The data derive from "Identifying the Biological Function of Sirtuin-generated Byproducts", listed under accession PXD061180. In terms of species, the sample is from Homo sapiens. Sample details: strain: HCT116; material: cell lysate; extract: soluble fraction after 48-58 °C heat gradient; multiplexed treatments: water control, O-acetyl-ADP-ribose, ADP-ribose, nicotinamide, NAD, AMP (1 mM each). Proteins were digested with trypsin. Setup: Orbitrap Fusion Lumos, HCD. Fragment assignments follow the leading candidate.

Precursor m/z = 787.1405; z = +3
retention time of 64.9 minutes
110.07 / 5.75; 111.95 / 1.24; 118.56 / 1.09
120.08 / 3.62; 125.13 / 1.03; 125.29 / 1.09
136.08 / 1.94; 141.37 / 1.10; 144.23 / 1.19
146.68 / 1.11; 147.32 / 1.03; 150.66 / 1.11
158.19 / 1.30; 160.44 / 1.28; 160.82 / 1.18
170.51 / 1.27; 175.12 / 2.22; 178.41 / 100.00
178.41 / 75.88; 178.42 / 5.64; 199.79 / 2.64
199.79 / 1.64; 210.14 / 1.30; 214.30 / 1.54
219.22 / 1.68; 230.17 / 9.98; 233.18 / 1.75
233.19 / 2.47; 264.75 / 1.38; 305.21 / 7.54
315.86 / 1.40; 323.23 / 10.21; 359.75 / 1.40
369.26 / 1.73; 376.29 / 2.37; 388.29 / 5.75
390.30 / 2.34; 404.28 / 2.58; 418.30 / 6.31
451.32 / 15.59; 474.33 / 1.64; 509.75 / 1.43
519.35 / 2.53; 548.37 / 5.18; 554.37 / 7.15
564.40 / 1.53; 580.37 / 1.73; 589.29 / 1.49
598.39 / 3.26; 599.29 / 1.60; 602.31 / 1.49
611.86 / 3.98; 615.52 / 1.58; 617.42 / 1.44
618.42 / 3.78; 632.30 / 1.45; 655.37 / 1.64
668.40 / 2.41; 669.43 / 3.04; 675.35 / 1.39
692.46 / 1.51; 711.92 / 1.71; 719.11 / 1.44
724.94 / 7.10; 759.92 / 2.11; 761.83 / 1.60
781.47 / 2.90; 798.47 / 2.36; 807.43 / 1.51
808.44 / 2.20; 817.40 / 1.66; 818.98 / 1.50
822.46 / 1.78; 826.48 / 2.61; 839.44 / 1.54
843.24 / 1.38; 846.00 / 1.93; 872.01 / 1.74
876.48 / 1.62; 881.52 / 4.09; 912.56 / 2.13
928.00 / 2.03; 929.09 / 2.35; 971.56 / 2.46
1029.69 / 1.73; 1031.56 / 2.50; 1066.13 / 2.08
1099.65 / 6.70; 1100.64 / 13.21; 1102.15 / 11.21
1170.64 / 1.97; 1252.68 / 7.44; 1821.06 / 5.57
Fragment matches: imm F = 120.08 | cleaved tag = 305.21 | a1 = 390.30 | b1 = 418.30 | y1 = 451.32 | b2 = 519.35 | b5^2 = 554.37 | y2 = 598.39 | b3 = 618.42 | y3 = 669.43 | b8^2 = 724.94 | b9^2 = 781.47 | y4 = 798.47 | b10^2 = 846.00 | b11^2 = 881.52 | y12^2 = 971.56 | y8 = 1252.68
Matches:
1. (tmtpro)-ITVGK(tmtpro)PEDIEAFK(tmtpro): confident
Modifications: a TMTpro tag on the N-terminus, a TMTpro tag on K5 and a TMTpro tag on K13
Error: +0.7 ppm
Bond coverage: 9 of 12
Taxon: Homo sapiens
Cleavage: one end was not made by the enzyme
Order not fixed by the main ion series: G4-K5, P6-D8